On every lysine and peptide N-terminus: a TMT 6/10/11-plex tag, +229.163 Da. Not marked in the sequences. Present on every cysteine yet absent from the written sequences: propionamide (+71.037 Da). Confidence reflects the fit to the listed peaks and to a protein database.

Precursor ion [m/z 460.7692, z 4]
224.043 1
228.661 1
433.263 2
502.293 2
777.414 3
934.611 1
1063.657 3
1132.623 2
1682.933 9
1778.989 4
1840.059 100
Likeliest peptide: ERFDESGKGK, probability 60%
Fragment matches: 777.414 (b4); 934.611 (y5); 1063.657 (y6); 1840.059 (p)

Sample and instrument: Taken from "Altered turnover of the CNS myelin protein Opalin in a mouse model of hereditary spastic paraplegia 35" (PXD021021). Sample organism: Mus musculus. The sample: material: brain myelin; mixed conditions: wild type and FA2H knockout at 6, 13 and 17 months. Proteins were subjected to digestion with trypsin. Note that the instrument was LTQ Orbitrap Velos. Charge deconvolution was applied to those fragments whose charge was readable.